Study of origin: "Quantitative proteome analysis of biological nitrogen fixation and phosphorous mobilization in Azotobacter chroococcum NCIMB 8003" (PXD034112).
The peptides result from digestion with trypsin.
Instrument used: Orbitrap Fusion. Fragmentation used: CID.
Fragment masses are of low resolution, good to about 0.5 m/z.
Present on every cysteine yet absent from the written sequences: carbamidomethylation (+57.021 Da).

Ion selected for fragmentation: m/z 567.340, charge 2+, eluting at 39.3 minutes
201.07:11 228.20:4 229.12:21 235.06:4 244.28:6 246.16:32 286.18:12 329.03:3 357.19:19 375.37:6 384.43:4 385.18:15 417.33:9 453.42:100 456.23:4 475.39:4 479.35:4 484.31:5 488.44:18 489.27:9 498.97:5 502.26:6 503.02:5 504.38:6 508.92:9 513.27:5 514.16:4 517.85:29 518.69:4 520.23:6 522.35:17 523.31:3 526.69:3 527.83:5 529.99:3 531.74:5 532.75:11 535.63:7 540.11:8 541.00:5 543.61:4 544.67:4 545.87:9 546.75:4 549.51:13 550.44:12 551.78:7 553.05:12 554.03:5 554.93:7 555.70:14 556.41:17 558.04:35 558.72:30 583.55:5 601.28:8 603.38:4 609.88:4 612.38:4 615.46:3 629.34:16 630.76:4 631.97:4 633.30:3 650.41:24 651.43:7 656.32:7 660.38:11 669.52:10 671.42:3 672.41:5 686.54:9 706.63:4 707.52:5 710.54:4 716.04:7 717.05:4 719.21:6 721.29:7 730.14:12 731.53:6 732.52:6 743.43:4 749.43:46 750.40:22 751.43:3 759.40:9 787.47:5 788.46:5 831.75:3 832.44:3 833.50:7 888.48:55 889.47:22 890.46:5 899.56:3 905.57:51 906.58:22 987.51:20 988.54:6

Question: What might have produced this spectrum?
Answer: VEGVVKFEVK
Estimated confidence: 99%
Lower-ranked matches: -

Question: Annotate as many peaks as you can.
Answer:
  453.42 y8^2
  888.48 b8
  905.57 y8
  749.43 y6
  558.04 precursor-18^2
  246.16 y2
  517.85 y9^2
  650.41 y5
  906.58 y8 M+1
  750.40 y6 M+1
  889.47 b8 M+1
  229.12 b2
  987.51 b9
  357.19 a4 or y3-18
  522.35 y4
  385.18 b4
  286.18 b3
  201.07 a2
  759.40 b7
  508.92 y9-18^2
  651.43 y5 M+1
  988.54 b9 M+1
  484.31 b5
  228.20 y2-18
  612.38 b6
  523.31 y4 M+1

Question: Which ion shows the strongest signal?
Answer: m/z: 453.42 | Ion: y8^2 | Description: the last 8 residues (GVVKFEVK), charge 2+